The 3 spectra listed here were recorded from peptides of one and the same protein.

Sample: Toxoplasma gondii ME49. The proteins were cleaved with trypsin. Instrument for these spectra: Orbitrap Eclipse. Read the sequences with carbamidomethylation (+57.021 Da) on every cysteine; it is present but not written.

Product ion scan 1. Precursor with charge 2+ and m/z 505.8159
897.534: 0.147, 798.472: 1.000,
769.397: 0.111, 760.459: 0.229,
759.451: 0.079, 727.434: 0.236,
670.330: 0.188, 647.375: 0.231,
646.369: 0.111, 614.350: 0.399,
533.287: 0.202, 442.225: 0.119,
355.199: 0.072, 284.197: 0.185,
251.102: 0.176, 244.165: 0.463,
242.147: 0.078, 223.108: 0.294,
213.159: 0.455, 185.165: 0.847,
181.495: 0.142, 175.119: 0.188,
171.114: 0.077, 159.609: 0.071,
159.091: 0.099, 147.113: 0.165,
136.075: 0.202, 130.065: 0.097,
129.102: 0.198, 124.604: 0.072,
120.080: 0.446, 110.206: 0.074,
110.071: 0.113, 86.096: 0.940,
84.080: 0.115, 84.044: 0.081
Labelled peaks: E-H2O immonium (84.044) | K-NH3 immonium (84.080) | L/I immonium (86.096) | y1-H2O (129.102) | y1 (147.113) | internal-VA (171.114) | a2 (185.165) | b2 (213.159) | y2 (244.165) | b3 (284.197) | y3-H2O (355.199) | y6 (614.350) | y7 (727.434) | y8 (798.472) | y9 (897.534)
Best candidate: LVALGALEPK (secure)

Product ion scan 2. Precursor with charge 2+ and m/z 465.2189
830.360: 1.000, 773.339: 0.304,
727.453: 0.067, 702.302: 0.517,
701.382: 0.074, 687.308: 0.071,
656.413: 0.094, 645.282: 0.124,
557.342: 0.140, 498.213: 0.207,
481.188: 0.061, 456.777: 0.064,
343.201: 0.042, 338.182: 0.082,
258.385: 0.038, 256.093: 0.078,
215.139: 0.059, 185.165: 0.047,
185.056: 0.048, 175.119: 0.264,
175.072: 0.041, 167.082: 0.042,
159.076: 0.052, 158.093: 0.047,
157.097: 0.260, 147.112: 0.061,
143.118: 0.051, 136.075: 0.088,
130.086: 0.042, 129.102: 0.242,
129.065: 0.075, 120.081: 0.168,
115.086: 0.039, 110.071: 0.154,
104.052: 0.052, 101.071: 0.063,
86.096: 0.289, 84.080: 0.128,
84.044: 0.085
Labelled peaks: internal-GA-CO (101.071) | F immonium (120.081) | internal-GA (129.065) | a2 (129.102) | Y immonium (136.075) | b2 (157.097) | y1-NH3 (158.093) | y1 (175.119) | y2 (338.182) | y3-NH3 (481.188) | y3 (498.213) | y4 (645.282) | y5 (702.302) | y6 (773.339) | y7 (830.360)
Best candidate: VGAGFCYR (secure)

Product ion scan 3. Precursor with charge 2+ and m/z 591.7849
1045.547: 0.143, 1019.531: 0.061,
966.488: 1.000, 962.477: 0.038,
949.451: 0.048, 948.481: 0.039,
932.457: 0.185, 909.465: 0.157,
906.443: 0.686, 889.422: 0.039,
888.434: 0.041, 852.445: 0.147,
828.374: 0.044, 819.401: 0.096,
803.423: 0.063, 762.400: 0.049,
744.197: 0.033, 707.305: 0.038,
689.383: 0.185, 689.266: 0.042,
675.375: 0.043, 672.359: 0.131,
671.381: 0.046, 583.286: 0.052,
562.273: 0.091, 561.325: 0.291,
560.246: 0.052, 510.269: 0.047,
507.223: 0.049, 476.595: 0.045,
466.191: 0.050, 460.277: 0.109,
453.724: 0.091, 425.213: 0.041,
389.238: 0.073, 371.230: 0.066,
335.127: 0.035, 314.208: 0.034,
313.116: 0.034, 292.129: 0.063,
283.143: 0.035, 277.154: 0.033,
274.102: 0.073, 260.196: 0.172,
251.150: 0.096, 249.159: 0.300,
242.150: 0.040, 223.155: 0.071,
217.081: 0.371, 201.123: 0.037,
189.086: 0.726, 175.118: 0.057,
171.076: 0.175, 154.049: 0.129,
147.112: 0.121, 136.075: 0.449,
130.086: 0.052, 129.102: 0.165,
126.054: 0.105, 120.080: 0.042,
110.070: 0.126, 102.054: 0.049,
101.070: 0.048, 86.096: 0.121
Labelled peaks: L/I immonium (86.096) | Q immonium (101.070) | E immonium (102.054) | y1-H2O (129.102) | y1-NH3 (130.086) | Y immonium (136.075) | y1 (147.112) | a2 (189.086) | b2 (217.081) | y2 (260.196) | b3 (274.102) | internal-YQ (292.129) | b4-H2O (313.116) | y3-H2O (371.230) | y3 (389.238) | y4 (460.277) | y5 (561.325) | y6-NH3 (672.359) | y6 (689.383) | y7 (852.445) | y8 (909.465) | y9-H2O (948.481) | y9 (966.488)
Best candidate: SEGGYQTAELK (secure)

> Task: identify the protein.
Helicase associated domain (Ha2) protein (TGME49_295070, A0A125YVK6).